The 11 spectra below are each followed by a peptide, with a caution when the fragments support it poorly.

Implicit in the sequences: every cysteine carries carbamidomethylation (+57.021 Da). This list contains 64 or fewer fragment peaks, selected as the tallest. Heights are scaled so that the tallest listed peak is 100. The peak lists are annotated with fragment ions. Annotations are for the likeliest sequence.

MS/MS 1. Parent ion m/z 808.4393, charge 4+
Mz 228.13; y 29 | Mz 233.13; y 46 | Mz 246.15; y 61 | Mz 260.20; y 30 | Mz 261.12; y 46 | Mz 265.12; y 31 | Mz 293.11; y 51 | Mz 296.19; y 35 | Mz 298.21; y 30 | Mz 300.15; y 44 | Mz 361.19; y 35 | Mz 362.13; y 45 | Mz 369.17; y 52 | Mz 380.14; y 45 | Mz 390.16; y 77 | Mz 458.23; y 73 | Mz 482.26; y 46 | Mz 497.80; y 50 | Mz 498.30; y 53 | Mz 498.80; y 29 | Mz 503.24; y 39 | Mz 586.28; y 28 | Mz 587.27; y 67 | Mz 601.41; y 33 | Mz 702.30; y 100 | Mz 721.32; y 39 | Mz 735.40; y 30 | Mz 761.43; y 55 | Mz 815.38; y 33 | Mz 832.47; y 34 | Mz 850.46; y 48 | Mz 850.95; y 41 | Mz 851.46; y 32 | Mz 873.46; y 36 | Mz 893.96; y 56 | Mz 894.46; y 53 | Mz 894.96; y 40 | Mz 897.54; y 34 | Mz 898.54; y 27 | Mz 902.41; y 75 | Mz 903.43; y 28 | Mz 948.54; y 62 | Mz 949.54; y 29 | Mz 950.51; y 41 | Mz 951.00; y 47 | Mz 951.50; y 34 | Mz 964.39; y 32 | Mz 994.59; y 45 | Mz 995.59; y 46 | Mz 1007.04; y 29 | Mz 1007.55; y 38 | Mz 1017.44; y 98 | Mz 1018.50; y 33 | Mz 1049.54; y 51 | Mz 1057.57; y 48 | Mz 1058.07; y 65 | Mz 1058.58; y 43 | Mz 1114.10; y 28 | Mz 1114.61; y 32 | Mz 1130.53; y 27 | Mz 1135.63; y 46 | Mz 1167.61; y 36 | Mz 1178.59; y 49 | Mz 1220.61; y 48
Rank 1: no reliable match

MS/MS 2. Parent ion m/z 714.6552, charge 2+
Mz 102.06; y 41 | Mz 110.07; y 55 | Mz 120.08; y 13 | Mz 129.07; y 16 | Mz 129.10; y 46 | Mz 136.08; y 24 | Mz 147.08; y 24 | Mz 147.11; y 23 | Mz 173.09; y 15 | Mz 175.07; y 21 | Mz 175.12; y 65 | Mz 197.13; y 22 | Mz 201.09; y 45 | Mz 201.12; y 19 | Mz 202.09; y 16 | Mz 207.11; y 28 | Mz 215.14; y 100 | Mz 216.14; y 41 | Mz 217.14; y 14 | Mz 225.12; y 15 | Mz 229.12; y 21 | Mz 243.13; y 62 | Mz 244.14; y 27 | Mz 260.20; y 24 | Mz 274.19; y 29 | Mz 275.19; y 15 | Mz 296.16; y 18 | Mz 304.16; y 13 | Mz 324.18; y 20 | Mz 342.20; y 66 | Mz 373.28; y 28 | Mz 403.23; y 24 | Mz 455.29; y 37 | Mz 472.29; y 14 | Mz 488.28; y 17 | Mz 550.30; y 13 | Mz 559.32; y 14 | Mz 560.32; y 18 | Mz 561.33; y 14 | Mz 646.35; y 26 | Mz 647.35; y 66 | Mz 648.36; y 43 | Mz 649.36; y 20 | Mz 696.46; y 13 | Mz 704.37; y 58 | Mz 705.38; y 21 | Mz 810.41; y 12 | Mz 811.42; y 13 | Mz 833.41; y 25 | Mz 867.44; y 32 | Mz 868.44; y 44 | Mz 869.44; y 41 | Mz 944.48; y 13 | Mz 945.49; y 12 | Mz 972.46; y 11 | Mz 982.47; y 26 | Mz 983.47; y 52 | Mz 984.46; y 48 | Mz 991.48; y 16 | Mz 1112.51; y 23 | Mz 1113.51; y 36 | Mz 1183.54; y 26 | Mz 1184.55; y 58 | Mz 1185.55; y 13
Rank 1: no reliable match

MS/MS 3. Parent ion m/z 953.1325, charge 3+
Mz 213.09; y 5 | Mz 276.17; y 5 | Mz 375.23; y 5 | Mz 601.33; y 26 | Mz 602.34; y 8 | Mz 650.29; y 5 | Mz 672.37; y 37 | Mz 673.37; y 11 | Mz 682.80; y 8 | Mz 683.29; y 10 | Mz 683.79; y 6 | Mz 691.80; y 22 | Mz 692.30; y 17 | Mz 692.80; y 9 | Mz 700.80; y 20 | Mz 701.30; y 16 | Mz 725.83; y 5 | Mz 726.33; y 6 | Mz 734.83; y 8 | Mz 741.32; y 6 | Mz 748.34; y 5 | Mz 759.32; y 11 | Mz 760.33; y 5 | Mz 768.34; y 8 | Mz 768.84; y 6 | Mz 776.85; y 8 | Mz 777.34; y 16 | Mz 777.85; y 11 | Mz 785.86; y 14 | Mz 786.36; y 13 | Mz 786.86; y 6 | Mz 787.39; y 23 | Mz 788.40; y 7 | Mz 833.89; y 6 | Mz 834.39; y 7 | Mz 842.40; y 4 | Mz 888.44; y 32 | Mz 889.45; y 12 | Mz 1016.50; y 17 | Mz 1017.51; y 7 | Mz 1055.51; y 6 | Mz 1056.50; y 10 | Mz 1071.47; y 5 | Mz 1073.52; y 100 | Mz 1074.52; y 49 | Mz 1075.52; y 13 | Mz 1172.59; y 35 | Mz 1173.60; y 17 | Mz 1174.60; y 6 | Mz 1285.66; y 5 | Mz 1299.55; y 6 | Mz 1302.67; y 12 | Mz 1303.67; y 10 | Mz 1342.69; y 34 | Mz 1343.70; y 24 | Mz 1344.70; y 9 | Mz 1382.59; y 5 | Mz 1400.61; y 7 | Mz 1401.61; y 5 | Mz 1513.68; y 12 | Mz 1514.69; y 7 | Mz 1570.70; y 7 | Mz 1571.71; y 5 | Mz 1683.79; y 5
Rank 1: unidentified

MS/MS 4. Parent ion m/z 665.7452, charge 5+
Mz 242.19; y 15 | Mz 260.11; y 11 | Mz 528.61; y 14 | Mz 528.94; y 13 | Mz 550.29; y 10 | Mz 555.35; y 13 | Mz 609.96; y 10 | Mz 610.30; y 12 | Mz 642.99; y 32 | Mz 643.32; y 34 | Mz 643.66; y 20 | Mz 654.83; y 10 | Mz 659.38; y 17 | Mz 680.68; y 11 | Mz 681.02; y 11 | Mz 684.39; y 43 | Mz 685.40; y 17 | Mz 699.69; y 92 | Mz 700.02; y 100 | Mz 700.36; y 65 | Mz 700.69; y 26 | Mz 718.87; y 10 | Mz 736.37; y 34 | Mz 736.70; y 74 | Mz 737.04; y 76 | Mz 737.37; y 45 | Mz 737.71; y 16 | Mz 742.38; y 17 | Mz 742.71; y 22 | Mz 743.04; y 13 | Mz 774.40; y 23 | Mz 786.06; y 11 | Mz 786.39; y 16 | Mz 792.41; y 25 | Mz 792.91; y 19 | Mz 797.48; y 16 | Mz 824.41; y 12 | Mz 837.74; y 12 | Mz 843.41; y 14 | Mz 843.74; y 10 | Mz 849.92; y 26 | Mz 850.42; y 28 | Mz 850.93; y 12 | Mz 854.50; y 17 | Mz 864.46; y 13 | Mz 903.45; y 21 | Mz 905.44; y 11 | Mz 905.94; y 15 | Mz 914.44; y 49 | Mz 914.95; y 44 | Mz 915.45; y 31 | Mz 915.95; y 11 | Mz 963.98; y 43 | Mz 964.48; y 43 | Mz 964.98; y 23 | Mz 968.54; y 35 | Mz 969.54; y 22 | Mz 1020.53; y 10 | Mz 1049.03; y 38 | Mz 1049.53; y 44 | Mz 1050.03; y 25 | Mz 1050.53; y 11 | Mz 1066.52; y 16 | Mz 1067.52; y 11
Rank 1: unassigned

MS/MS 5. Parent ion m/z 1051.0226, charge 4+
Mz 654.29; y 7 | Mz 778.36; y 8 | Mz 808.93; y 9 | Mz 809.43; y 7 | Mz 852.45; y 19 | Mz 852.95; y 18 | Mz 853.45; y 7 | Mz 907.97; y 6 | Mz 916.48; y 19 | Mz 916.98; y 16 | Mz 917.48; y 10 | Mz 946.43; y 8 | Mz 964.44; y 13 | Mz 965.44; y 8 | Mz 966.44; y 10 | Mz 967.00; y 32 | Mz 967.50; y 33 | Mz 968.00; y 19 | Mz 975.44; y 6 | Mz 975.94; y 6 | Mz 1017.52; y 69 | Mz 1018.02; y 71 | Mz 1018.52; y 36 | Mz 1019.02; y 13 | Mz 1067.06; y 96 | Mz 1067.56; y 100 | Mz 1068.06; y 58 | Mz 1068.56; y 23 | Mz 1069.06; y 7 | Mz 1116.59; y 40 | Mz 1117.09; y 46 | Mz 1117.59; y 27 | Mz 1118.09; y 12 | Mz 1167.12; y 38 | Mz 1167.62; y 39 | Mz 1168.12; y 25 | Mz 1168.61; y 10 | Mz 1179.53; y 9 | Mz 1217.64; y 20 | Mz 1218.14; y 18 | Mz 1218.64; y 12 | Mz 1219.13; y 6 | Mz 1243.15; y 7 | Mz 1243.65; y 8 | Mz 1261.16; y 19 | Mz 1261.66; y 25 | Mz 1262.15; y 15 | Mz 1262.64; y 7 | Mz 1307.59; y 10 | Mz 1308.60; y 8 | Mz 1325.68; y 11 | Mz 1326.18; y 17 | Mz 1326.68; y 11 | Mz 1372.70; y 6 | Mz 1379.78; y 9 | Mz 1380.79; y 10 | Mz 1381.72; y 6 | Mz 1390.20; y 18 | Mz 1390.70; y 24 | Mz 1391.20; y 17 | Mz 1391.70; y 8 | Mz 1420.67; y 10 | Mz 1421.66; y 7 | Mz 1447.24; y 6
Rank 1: no peptide assigned

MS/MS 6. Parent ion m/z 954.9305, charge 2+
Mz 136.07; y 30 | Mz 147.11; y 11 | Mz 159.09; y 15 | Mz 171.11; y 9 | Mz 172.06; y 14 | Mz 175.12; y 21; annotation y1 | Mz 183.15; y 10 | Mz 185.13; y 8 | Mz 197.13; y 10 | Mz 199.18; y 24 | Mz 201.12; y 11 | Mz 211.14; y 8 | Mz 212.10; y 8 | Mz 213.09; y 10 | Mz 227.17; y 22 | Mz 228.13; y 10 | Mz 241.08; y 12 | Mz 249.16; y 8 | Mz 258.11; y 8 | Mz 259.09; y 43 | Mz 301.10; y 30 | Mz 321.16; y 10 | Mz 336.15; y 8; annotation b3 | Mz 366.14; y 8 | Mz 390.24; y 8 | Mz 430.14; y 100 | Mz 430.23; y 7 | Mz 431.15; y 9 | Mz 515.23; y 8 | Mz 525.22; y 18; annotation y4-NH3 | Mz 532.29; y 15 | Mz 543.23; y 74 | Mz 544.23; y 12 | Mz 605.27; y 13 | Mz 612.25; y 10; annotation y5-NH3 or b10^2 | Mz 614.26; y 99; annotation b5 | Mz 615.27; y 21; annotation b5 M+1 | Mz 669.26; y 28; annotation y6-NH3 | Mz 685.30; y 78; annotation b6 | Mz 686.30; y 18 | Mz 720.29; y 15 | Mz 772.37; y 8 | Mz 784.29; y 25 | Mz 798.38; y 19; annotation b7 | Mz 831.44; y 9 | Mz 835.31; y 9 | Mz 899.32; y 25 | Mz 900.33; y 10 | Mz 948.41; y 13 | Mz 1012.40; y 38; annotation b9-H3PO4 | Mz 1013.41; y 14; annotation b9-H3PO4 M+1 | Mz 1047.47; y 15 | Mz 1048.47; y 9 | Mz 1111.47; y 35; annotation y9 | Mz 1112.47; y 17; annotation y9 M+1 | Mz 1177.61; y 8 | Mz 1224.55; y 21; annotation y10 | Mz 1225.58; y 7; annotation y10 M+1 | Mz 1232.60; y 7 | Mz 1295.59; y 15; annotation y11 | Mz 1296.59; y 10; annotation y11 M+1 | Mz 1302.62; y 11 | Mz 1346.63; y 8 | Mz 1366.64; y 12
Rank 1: PAS(ph)PT(ph)AIRRIGSVTS(ph)R
Certainty: 60%
Not ruled out: PAS(ph)PT(ph)AIRRIGSVT(ph)SR (prob. 20%); something unlisted (prob. 20%)
The peaks do not settle the modification site.

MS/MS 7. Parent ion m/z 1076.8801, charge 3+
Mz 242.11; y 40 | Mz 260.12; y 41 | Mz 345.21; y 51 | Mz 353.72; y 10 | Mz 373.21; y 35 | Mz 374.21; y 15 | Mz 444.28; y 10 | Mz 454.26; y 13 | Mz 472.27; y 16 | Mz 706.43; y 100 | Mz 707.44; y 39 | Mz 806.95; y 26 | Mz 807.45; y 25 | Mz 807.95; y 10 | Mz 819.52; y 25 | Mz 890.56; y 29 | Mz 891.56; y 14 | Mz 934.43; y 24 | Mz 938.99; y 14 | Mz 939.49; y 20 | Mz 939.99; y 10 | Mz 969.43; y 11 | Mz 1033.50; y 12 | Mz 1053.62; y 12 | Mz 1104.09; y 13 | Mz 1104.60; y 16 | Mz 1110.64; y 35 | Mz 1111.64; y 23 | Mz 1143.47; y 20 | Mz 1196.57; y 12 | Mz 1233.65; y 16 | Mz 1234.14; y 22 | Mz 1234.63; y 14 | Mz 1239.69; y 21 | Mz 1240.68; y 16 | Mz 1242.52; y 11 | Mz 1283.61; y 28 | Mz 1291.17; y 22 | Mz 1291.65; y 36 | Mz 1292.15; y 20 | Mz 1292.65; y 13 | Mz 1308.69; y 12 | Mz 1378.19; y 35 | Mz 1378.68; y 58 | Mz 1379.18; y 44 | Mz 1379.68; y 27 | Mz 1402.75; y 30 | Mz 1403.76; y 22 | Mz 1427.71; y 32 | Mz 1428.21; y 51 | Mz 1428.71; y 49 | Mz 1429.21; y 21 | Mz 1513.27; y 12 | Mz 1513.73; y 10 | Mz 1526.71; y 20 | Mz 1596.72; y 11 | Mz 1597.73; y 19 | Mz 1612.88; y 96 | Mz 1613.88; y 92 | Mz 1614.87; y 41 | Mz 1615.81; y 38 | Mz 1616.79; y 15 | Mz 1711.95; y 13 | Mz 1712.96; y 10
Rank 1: unassigned

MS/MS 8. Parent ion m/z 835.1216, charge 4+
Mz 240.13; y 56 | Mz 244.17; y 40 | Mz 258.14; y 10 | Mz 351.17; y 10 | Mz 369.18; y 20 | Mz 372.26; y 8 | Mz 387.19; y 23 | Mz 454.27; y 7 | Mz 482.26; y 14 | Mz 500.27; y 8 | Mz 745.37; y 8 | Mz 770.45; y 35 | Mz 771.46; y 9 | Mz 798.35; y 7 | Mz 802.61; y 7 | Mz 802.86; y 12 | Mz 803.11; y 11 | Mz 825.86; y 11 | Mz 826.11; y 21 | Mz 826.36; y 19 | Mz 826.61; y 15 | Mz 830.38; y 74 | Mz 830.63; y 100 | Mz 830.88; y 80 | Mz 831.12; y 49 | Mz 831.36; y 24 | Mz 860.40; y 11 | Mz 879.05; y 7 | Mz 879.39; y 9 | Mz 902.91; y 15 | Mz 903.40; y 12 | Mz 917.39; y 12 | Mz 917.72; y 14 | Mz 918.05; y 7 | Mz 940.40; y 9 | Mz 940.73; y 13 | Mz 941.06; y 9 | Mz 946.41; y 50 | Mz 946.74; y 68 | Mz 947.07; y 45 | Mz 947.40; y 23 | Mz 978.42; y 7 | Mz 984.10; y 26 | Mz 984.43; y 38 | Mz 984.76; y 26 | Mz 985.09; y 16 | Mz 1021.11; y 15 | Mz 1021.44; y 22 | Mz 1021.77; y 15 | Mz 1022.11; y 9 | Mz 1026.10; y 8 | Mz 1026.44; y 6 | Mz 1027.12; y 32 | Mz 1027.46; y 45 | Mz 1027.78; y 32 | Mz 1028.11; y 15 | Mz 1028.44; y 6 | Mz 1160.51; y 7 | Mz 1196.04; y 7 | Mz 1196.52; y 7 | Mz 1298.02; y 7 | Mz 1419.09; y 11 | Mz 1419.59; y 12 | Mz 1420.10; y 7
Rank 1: unidentified

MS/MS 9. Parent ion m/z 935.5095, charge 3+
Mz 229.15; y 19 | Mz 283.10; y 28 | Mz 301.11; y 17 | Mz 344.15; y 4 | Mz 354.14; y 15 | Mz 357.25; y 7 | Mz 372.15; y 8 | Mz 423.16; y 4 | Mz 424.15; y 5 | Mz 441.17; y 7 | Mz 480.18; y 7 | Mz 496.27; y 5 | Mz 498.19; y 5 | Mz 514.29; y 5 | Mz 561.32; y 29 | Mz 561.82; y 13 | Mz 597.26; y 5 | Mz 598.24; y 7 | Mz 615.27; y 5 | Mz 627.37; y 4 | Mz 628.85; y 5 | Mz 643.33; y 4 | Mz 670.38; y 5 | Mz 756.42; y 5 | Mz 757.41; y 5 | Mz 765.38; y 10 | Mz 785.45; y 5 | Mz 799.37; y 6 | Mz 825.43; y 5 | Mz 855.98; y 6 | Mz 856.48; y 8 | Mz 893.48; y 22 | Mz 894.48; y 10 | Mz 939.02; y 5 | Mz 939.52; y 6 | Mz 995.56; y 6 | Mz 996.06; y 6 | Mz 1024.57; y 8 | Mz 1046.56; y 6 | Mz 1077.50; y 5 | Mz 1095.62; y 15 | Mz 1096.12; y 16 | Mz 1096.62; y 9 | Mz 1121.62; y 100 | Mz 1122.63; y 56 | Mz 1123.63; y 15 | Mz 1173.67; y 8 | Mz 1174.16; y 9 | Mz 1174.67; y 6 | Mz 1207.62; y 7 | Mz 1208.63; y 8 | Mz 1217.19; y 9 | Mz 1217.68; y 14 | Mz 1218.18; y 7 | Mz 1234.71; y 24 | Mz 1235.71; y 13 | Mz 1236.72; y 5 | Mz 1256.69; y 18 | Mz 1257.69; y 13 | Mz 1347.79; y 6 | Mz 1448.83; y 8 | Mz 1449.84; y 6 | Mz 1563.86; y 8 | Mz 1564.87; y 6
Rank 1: unidentified

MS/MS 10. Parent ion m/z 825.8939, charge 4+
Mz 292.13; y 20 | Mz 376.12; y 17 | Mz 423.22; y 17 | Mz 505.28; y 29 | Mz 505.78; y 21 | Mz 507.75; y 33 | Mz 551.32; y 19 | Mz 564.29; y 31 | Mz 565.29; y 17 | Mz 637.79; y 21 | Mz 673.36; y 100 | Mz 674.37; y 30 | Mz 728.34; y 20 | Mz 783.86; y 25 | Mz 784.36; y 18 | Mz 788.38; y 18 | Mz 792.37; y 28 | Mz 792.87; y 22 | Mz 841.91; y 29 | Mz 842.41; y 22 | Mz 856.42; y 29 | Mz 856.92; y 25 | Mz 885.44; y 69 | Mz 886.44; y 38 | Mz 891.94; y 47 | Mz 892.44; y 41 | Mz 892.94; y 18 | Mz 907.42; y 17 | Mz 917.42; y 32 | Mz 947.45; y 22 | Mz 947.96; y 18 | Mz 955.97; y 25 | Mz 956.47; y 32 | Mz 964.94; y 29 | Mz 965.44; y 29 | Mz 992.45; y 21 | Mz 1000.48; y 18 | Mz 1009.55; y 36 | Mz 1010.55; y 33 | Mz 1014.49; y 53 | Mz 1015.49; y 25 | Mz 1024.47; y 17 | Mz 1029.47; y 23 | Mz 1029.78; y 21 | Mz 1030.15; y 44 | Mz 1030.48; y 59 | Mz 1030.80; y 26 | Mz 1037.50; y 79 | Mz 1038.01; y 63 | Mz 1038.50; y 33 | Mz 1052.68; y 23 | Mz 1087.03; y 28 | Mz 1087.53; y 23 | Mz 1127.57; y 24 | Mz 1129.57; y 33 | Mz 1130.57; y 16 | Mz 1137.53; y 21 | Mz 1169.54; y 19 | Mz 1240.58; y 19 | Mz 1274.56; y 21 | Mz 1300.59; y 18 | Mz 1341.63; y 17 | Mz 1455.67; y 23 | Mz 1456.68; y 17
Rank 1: unassigned

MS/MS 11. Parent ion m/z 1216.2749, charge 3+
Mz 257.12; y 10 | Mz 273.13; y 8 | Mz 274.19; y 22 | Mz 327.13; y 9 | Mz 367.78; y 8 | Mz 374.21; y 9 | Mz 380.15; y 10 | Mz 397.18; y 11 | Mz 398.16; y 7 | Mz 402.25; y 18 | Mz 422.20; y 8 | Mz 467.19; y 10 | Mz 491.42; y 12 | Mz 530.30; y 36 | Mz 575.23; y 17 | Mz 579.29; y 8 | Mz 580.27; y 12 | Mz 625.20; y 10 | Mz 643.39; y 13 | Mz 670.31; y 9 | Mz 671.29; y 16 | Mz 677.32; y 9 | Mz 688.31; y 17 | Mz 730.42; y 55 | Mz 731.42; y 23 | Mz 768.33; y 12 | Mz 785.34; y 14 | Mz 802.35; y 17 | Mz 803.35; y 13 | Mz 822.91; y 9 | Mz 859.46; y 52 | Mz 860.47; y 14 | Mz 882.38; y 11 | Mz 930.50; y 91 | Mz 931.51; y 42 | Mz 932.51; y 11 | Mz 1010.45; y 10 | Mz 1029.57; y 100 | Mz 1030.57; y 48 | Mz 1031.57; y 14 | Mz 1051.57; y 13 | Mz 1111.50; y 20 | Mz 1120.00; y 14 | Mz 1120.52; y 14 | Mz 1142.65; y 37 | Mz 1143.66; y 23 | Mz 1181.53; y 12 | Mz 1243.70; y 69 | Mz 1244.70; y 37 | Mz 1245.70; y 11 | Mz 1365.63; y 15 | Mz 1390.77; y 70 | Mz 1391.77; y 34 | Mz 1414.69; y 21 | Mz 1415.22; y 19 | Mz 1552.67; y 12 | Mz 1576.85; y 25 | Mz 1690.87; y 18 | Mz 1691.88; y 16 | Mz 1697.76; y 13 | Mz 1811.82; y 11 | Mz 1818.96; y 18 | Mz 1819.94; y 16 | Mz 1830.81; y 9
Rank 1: no confident match

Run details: Derived from Homo sapiens. What were the spectra measured on? Q Exactive. Expect fragment mass errors of up to 0.5 m/z.